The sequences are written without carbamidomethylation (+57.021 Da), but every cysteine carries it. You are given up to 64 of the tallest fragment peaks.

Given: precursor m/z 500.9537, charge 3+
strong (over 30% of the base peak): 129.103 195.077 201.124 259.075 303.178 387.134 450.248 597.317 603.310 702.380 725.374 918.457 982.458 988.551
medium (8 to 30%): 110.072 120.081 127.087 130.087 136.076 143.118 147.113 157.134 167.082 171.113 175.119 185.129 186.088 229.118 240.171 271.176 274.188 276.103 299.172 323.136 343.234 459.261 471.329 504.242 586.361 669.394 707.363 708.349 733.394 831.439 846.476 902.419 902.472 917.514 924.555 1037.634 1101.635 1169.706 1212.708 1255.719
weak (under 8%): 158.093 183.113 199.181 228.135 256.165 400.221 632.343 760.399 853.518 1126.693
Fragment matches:
147.113 → y1 +K
343.234 → y3 +PV
471.329 → y4 +K
586.361 → y5 +D
733.394 → y6 +M[+15.9949]
846.476 → y7 +L
917.514 → y8 +A
459.261 → y8^2
988.551 → y9 +A
1101.635 → y10 +I
229.118 → b2 +VE
400.221 → b3 +K[+43.0058]
129.103 → y1-H2O
130.087 → y1-NH3
669.394 → y6-CH4SO
853.518 → y8-CH4SO
924.555 → y9-CH4SO
1037.634 → y10-CH4SO
1255.719 → y11-NH3
201.124 → a2
256.165 → internal IAA
Sequence: VEK[+43.0058]IAALM[+15.9949]DKPVK
Certainty: probable
Other possibilities: nothing close
PTMs: carbamylation on K3 and oxidation on M8; Chemical formula: C66H117N17O20S; Monoisotopic mass: 1499.8382 Da; Mass error: +0.7 ppm; Matched intensity: 29%; Stretches of unproven order: V1-E2, P11-V12

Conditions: The sample was sourced from Enterobacter cloacae. The sample: strain: ATCC 23355; material: cell lysate; extract: streptavidin enrichment of click-labelled proteins. The enzyme used for digestion was trypsin. Run on Q Exactive Plus. Processing: isotope clusters collapsed and converted to charge 1; other peaks left as measured.